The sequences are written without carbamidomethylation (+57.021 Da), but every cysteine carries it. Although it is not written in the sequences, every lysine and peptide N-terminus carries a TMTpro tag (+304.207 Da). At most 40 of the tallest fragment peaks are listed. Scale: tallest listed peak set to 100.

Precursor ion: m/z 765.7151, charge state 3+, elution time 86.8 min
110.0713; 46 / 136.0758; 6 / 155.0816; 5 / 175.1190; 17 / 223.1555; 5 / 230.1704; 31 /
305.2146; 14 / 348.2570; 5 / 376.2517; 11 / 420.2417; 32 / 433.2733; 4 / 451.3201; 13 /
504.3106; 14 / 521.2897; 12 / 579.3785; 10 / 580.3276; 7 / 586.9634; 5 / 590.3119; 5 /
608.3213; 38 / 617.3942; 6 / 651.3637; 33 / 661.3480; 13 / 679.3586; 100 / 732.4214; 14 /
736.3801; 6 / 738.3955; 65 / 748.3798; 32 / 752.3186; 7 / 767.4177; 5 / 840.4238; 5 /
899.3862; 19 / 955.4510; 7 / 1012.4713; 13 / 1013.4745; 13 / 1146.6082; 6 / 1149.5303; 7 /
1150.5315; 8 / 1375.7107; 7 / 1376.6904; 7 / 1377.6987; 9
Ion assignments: 175.1190 y1+ | 752.3186 y6+ | 899.3862 y7+ | 1012.4713 y8+ | 1149.5303 y9+ | 376.2517 b1+ | 504.3106 b2+ | 617.3942 b3+ | 732.4214 b4+ | 1146.6082 b8+ | 348.2570 a1+ | 110.0713 immonium H | 305.2146 cleaved tag | 1013.4745 y8+ isotope | 1150.5315 y9+ isotope
Best candidate: AQLDQTGQHLFCVCGTR
Probability: 99%
Could also be: none
Precursor error: +0.6 ppm | Backbone bonds with an ion: 9 of 16 | Protein: Transducin beta-like protein 3 (TBL3, Q12788) | Protein positions: 30-46 | Organism: Homo sapiens

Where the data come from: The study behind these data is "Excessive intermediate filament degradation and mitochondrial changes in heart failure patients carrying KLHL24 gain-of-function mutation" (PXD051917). The sample derives from Homo sapiens. The study asks how a gain-of-function mutation in the ubiquitin ligase adaptor KLHL24 causes heart failure. It compares patient-derived induced pluripotent stem cell cardiomyocytes carrying the mutation with gene-repaired isogenic controls by TMT proteomics, and patient left ventricle tissue with control tissue by label-free proteomics. Digestion was done with trypsin. Recorded with HCD fragmentation (instrument: Orbitrap Exploris 480).